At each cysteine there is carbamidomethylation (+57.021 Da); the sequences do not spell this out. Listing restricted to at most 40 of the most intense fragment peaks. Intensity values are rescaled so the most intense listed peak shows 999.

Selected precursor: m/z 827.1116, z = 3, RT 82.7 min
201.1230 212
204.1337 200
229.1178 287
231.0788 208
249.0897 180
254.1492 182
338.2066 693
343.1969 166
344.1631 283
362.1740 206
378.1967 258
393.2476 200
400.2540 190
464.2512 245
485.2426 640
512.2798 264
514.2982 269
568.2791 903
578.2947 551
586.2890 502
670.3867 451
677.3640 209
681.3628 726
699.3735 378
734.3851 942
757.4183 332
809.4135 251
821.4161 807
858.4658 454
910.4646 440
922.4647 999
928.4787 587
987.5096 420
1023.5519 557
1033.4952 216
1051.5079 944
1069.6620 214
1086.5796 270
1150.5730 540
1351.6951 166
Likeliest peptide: QILM(ox)TLQTIASLVETSGVNGM(ox)LK, 0.90
Molecular formula: C106H187N27O36S2; Intensity explained: 74%; Bond coverage: 8 of 22; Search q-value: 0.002; Neutral mass: 2478.313 Da; Residues the ladder does not order: Q1-L12, G20-K23
Fragment ions:
m/z 464.2512: y4
m/z 578.2947: y5
m/z 677.3640: y6
m/z 734.3851: y7
m/z 821.4161: y8
m/z 922.4647: y9
m/z 1051.5079: y10
m/z 1150.5730: y11
m/z 400.2540: y4-64
m/z 514.2982: y5-64
m/z 670.3867: y7-64
m/z 757.4183: y8-64
m/z 858.4658: y9-64
m/z 987.5096: y10-64
m/z 1033.4952: y10-18
m/z 1086.5796: y11-64
m/z 338.2066: b3-17
m/z 485.2426: b4-17
m/z 586.2890: b5-17
m/z 699.3735: b6-17
m/z 928.4787: b8-17
m/z 201.1230: int SL
m/z 229.1178: int VE
m/z 231.0788: int M(ox)T-18
m/z 249.0897: int M(ox)T
m/z 343.1969: int TLQ
m/z 344.1631: int LM(ox)T-18
m/z 362.1740: int LM(ox)T

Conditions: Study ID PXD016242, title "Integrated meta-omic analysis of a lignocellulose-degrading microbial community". Sample conditions: organism: SEM1b microbial consortium (Ruminiclostridium thermocellum, Coprothermobacter proteolyticus, Methanothermobacter thermautotrophicus and others); material: cells from culture; medium: spruce cellulose medium; time: 18 h. Protease for the digest: trypsin. Instrument used: Q Exactive. Fragmentation used: HCD.